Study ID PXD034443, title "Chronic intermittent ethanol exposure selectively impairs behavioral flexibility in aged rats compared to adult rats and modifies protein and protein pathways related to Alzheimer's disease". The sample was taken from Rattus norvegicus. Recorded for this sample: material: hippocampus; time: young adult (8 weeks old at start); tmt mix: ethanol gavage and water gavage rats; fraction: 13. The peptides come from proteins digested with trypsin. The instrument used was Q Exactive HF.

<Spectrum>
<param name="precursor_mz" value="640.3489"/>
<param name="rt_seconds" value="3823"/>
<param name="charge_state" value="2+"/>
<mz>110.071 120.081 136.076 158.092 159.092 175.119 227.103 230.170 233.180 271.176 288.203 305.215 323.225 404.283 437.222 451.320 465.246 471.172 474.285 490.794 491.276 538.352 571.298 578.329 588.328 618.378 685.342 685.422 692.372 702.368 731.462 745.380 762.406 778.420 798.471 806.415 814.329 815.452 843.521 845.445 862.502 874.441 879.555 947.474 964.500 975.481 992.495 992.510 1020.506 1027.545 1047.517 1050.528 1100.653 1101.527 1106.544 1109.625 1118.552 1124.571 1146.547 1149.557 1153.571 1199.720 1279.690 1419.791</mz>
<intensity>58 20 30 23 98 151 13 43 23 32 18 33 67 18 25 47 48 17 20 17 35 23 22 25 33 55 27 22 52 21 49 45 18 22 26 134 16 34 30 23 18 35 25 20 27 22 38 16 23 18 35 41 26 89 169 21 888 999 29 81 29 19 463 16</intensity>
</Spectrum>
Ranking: {"(tmtpro)-C(cam)LNNWLR": "confident, 99%"}
Modified residues: a TMTpro tag on the N-terminus and carbamidomethylation on C1
Monoisotopic mass: 1278.6828 Da
Share of listed intensity explained: 28%
Bonds covered: 6 of 6
Source protein: RCG25289 (Epm2aip1, A6I3J2)
Location: 338-344
Organism: Rattus norvegicus
Matched peaks: 175.119 (y1) | 288.203 (y2) | 474.285 (y3) | 588.328 (y4) | 702.368 (y5) | 815.452 (y6) | 465.246 (b1) | 578.329 (b2) | 692.372 (b3) | 806.415 (b4) | 992.495 (b5) | 158.092 (y1-17) | 271.176 (y2-17) | 571.298 (y4-17) | 685.342 (y5-17) | 778.420 (a4) | 964.500 (a5) | 1279.690 (parent) | 159.092 (imm(W)) | 305.215 (tag ion)